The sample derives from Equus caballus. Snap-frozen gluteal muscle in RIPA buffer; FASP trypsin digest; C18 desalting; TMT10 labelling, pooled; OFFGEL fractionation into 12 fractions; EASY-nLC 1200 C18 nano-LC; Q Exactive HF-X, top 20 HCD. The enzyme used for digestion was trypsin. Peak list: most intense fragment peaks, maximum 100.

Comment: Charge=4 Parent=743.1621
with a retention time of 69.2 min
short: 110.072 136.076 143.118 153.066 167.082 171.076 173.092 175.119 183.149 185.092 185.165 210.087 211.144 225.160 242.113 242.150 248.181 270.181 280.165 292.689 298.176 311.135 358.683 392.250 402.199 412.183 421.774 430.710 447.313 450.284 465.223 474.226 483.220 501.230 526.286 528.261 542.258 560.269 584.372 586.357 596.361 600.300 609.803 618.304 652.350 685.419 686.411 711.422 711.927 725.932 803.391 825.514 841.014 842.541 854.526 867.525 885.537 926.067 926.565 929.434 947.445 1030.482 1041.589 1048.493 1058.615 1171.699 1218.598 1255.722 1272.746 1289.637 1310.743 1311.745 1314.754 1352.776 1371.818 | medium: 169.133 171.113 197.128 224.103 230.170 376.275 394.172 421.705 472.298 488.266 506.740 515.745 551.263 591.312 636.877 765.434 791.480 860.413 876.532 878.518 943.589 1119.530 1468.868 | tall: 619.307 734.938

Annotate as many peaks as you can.
y1 376.275
y5 842.541
y5++ 421.774
y6 943.589
y6++ 472.298
y7 1058.615
y8 1171.699
y8++ 586.357
y9 1272.746
y9++ 636.877
y10 1371.818
y10++ 686.411
y11 1468.868
y11++ 734.938
y12++ 791.480
y13++ 841.014
y14++ 876.532
y15++ 926.067
b3 488.266
b4 619.307
b6 803.391
b7 860.413
b8 947.445
b9 1048.493
b10 1119.530
b11 1218.598
b12 1289.637
y5-NH3 825.514
y6-NH3 926.565
y7-NH3 1041.589
y9-NH3 1255.722
y11-H2O++ 725.932
y14-H2O++ 867.525
b8-H2O 929.434
b9-H2O 1030.482
a4 591.312
internal-AV-CO 143.118
internal-PS-H2O 167.082
internal-PV-CO 169.133
internal-AV 171.113
internal-TA 173.092
internal-LP-CO 183.149
internal-PS 185.092
internal-PV 197.128
internal-LP 211.144
internal-PSG-H2O 224.103
internal-PSG 242.113
internal-AVA 242.150
internal-VAV 270.181
internal-PVT-H2O 280.165
internal-PVT 298.176
internal-PSGSTA 501.230
internal-PVTLD 526.286
intact tag 230.170

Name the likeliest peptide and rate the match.
[+229.1629]-NSGMPSGSTAVAVLPVTLDTPVNRK[+229.1629] (0.99)